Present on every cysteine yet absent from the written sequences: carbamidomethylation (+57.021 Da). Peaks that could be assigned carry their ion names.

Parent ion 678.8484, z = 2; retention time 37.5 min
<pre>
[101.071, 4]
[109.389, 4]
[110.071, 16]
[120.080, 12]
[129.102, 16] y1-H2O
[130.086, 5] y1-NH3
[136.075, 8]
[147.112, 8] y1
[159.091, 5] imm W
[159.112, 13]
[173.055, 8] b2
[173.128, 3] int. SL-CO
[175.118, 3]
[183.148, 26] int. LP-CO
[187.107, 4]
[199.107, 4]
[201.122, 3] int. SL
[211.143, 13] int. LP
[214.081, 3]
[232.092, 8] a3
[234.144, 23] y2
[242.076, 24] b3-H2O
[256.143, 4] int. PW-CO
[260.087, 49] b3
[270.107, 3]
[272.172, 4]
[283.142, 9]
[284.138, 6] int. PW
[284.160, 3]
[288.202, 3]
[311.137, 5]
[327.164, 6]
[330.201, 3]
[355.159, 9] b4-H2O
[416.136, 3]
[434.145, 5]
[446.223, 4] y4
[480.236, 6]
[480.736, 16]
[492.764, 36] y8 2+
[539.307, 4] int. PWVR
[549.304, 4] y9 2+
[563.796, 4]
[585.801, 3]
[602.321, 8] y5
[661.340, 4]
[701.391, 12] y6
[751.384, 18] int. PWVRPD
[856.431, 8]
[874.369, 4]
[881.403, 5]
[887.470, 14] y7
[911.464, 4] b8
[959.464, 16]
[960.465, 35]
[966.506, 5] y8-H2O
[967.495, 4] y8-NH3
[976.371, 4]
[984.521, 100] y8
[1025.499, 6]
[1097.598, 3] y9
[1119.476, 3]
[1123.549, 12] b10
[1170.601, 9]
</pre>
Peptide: DGSLPWVRPDSK
Confidence: very high
Modified residues: none
Molecular formula: C60H93N17O19
Error: -0.8 ppm
Share of listed intensity explained: 65%
Bonds covered: 9 of 11
Order not fixed by the main ion series: D1-G2, P9-D10

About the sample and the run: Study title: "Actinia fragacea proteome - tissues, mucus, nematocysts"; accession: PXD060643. This sample is of Actinia fragacea origin. Recorded for this sample: extract: SDT buffer protein extract, trypsin digest. Digestion protease: trypsin. Instrument = Q Exactive HF; fragmentation = HCD.